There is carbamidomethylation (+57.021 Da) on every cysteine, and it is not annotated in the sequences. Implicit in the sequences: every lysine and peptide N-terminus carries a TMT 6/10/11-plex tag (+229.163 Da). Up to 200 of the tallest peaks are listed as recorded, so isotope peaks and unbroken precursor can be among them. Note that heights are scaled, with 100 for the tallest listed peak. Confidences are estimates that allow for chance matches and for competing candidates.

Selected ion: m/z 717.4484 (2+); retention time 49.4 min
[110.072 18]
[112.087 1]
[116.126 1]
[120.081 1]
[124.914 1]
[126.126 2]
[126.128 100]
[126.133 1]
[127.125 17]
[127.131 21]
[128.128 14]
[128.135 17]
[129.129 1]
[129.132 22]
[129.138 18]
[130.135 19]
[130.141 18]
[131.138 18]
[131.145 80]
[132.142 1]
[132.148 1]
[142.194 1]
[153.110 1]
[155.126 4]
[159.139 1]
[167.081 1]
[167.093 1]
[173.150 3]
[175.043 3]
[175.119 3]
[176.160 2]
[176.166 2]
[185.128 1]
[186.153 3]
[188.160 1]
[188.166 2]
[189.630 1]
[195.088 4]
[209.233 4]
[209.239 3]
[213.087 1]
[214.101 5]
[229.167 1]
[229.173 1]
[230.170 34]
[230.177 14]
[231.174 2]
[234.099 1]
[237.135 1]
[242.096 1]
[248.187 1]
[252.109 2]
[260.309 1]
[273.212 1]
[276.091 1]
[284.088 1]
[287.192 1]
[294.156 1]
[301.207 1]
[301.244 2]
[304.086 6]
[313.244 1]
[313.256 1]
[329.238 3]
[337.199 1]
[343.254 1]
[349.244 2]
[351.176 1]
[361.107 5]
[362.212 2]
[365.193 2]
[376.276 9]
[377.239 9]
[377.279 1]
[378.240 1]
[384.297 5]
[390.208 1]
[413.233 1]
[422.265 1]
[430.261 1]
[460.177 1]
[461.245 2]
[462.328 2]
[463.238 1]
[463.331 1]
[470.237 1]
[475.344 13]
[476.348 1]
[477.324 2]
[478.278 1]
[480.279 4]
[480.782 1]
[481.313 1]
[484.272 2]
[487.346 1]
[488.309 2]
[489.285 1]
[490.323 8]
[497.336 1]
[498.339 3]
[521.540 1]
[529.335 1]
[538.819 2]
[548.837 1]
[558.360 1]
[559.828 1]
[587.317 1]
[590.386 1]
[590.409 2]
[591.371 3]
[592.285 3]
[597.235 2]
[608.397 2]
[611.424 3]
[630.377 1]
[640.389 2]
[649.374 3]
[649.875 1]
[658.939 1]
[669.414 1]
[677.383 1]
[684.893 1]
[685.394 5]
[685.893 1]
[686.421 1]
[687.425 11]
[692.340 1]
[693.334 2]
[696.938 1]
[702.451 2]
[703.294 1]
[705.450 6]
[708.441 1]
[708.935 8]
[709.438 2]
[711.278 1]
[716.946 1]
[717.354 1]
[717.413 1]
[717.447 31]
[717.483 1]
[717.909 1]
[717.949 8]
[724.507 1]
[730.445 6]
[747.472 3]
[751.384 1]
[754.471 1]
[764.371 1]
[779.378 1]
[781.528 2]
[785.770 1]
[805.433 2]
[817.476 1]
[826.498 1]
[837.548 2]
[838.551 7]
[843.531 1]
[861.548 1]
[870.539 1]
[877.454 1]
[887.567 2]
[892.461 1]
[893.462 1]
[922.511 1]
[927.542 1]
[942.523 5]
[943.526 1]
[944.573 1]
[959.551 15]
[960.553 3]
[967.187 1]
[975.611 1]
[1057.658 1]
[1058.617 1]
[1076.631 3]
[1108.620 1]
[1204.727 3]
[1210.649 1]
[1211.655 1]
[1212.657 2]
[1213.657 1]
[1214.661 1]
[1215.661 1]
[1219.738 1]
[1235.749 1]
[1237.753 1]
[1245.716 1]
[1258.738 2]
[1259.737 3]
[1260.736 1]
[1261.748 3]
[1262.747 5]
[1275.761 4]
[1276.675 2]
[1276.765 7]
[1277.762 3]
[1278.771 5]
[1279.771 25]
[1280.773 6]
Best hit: FITRPDVK - 99%
Modifications: only the fixed ones | Elemental formula: C61[13C]8H114N14[15N]2O16 | Matched intensity: 64% | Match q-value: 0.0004 | Observed mass: 1432.882 Da | Order taken from the database: P5-D6
Ion assignments:
376.276 → y(1)
475.344 → y(2)
687.425 → y(4)
843.531 → y(5)
422.265 → y(5)²⁺
944.573 → y(6)
1057.658 → y(7)
529.335 → y(7)²⁺
377.239 → b(1)
490.323 → b(2)
591.371 → b(3)
747.472 → b(4)
959.551 → b(6)
480.279 → b(6)²⁺
1058.617 → b(7)
669.414 → y(4)-H2O
927.542 → y(6)-NH3
730.445 → b(4)-NH3
942.523 → b(6)-NH3
349.244 → a(1)
462.328 → a(2)
708.441 → precursor-H2O²⁺
708.935 → precursor-NH3²⁺
717.447 → precursor²⁺
470.237 → int(TRPD)
112.087 → imm R-NH3
120.081 → imm F
230.170 → intact tag
126.126 → reporter
126.128 → reporter
126.133 → reporter
127.125 → reporter
127.131 → reporter
128.128 → reporter
128.135 → reporter
129.129 → reporter
129.132 → reporter
129.138 → reporter
130.135 → reporter
130.141 → reporter
131.138 → reporter
131.145 → reporter
132.142 → reporter iso1
132.148 → reporter iso1
231.174 → intact tag iso1
377.279 → y(1) iso1
378.240 → b(1) iso1
463.331 → a(2) iso1
476.348 → y(2) iso1
480.782 → b(6)²⁺ iso1
709.438 → precursor-NH3²⁺ iso1
717.949 → precursor²⁺ iso1
943.526 → b(6)-NH3 iso1
960.553 → b(6) iso1

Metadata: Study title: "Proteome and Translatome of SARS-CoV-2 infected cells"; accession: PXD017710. The sample was sourced from Homo sapiens. Methanol/chloroform precipitation, urea lysis, LysC/trypsin digestion, C18 SepPak desalting, TMT labelling, pooling, high-pH reversed-phase fractionation (8 fractions); Q Exactive HF. Sample details: run type: fraction series; material: cells; fraction: 7. Protease for the digest: trypsin. Spectra were recorded on Q Exactive HF using HCD fragmentation.